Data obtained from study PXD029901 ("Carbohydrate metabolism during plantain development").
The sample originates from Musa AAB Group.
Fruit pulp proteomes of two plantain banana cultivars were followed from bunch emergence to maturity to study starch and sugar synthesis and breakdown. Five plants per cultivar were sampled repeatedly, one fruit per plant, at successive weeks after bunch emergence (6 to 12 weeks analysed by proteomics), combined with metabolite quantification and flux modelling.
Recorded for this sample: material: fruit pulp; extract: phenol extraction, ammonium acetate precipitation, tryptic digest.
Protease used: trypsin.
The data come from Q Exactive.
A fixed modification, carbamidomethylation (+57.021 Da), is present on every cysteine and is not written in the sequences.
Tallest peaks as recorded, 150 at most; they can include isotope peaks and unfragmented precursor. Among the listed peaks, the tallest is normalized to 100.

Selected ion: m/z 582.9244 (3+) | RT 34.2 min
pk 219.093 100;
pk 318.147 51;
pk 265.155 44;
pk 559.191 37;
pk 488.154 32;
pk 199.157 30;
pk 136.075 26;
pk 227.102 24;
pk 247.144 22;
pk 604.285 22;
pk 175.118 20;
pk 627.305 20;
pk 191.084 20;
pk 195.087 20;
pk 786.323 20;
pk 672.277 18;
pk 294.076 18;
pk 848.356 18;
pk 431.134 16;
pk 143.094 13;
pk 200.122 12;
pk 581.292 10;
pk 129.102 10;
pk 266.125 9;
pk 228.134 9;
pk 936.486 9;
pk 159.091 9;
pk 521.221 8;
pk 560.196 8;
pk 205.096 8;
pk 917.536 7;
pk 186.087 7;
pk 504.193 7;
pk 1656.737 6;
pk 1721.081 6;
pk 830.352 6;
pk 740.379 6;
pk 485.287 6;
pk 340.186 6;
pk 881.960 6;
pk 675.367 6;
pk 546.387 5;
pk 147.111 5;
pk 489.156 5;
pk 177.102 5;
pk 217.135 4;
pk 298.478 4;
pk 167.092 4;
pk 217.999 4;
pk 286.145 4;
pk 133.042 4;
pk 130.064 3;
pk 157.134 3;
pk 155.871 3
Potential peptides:
#1 FGMGQTPEINLAGHCD [0.99]
PTMs: only the fixed ones
Molecular formula: C73H111N21O25S2
Monoisotopic mass: 1745.7501 Da
Explained intensity: 29%
Measured neutral mass: 1745.751 Da
Order taken from the database: F1-G2, M3-Q5, T6-E8, C15-D16
Peak labels:
  559.191 y5
  488.154 y4
  786.323 y7
  672.277 y6
  294.076 y2
  848.356 b8
  431.134 y3
  266.125 AGH internal
  521.221 b5
  560.196 y5 isotope
  205.096 b2
  504.193 b5-NH3
  830.352 b8-H2O
  340.186 PEI internal
  489.156 y4 isotope
  177.102 a2
  133.042 immonium C(cam)